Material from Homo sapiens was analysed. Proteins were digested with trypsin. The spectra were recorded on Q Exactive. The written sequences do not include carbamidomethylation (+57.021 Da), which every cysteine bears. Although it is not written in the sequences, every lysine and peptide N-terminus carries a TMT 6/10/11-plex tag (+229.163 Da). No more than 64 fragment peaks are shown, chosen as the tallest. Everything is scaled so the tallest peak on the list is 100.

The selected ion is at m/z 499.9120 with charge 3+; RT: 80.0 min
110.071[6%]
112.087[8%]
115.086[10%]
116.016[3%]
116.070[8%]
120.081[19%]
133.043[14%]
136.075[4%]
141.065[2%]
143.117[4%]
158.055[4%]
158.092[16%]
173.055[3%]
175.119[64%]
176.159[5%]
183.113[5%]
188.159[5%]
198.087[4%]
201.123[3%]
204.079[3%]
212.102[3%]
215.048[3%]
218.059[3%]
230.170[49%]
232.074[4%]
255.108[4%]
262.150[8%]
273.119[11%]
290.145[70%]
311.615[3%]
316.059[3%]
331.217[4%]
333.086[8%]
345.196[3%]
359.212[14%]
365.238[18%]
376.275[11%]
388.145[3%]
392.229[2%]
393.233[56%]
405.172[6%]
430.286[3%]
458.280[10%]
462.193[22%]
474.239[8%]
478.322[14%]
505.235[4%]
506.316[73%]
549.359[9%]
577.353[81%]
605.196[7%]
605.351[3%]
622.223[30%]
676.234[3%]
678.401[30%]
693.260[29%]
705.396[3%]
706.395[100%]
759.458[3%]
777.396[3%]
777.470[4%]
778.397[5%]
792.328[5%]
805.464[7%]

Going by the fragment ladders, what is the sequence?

The precursor at m/z 499.9120 with charge 3+ has a neutral mass of 1496.714 Da.

y ladder as read from the C-terminus, with water plus a proton (19.018) as the base:
y1 175.119: +156.101 = R
y2 290.145: +115.026 = D
y3 405.172: +115.027 = D
y4 462.193: +57.021 = G
y5 622.223: +160.030 = C(+57.02)
y6 693.260: +71.037 = A
y7 792.328: +99.068 = V
MH+ minus the last y ion: 705.39 = an open gap

b-ion series, N-terminus onward, starting at 1.007 (a proton):
b1 393.233: +392.226 = Y with the terminal +229.16
b2 506.316: +113.083 = L/I
b3 577.353: +71.037 = A
b4 706.395: +129.042 = E
b5 805.464: +99.069 = V

Record: peptide YLAEVACGDDR, matched; mass 1496.713 Da, calculated. Note that the steps do not separate L from I.

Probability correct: 99%
Peak annotations:
Imm-R-NH3	112.087
Imm-C(cam)	133.043
Imm-Y	136.075
y1-NH3	158.092
GD internal	173.055
y1	175.119
AC-CO internal	204.079
CG internal	218.059
whole tag	230.170
AC internal	232.074
y2-NH3	273.119
y2	290.145
y5²⁺	311.615
CGD internal	333.086
a1	365.238
y3-NH3	388.145
b1	393.233
y3	405.172
y4	462.193
a2	478.322
b2	506.316
a3	549.359
b3	577.353
y5-NH3	605.196
y5	622.223
y6-NH3	676.234
a4	678.401
y6	693.260
b4	706.395
a5	777.470
y7	792.328
b5	805.464